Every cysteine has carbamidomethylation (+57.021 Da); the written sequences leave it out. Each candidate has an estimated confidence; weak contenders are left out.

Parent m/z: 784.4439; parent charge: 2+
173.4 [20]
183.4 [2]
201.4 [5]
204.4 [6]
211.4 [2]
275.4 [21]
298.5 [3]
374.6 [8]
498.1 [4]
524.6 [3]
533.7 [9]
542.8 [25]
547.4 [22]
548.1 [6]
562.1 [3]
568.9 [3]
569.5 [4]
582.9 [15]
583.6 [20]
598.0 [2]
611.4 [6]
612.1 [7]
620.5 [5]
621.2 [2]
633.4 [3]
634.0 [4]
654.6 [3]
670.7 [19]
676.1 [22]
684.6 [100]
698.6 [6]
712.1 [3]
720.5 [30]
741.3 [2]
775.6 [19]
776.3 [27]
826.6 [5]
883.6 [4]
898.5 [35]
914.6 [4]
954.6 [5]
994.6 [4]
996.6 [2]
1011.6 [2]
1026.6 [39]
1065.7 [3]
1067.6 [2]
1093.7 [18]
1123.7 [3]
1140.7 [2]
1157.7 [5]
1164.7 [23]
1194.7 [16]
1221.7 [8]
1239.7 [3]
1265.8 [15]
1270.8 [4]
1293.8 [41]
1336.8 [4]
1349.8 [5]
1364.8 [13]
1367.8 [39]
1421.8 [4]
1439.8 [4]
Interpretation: SIPISREDKPAVAGK 99%
PTMs: none
Molecular formula: C68H118N20O22
Error: +0.2 ppm
Source protein: Heat shock protein beta-6 (HSPB6, A0A6J0VBQ9)
Taxon: Pogona vitticeps
Peak assignments:
275.4 → y3
670.7 → y7
914.6 → y9
1157.7 → y11
1270.8 → y12
1367.8 → y13
684.6 → y13^2+
654.6 → b6
898.5 → b8
1026.6 → b9
1123.7 → b10
1194.7 → b11
1293.8 → b12
1364.8 → b13
1421.8 → b14
1140.7 → y11-17
1349.8 → y13-18
1265.8 → a12
1336.8 → a13
775.6 → precursor-18^2+
776.3 → precursor-17^2+

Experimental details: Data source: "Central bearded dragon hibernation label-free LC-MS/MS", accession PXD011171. In terms of species, the sample is from Pogona vitticeps. The study profiles transcriptome and proteome changes across the hibernation season in a reptile, the central bearded dragon. Brain, heart and skeletal muscle were taken from three male animals per time point; proteomics compared late hibernation with 2 months post-arousal using label-free quantification. Proteolysis: trypsin. Tandem mass spectra were obtained on Orbitrap Fusion Lumos. Fragment tolerance: 0.5 m/z.